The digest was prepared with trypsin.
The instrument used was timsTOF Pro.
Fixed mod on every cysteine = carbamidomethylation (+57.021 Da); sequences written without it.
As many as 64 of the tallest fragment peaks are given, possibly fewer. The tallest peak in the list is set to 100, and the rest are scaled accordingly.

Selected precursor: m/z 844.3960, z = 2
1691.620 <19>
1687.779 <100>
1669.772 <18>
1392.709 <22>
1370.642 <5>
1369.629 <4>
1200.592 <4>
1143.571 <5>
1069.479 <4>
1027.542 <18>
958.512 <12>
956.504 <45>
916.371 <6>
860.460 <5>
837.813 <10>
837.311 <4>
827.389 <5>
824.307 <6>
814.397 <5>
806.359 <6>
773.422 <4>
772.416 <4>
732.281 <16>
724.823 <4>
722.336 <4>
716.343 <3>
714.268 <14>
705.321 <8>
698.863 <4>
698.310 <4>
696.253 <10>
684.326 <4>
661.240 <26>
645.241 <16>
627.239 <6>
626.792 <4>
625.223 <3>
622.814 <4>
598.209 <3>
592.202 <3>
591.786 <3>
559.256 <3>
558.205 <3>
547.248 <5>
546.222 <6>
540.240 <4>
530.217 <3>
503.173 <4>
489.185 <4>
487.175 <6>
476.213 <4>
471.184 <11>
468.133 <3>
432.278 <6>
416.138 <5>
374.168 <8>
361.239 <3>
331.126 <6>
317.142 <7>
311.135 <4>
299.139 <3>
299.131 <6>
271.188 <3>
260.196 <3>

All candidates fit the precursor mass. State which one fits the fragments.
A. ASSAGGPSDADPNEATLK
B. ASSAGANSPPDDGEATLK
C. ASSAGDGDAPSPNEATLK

Candidate C.

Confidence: 99%
Marked peaks:
| m/z | ion |
|---|---|
| 260.196 | y2 |
| 299.131 | b4-H2O |
| 317.142 | b4 |
| 331.126 | SAGD internal |
| 361.239 | y3 |
| 374.168 | b5 |
| 432.278 | y4 |
| 471.184 | b6-H2O |
| 489.185 | b6 |
| 546.222 | b7 |
| 591.786 | y12-NH3²⁺ |
| 661.240 | b8 |
| 714.268 | b9-H2O |
| 732.281 | b9 |
| 772.416 | y7 |
| 916.371 | b11 |
| 956.504 | y9 |
| 1027.542 | y10 |
| 1687.779 | precursor |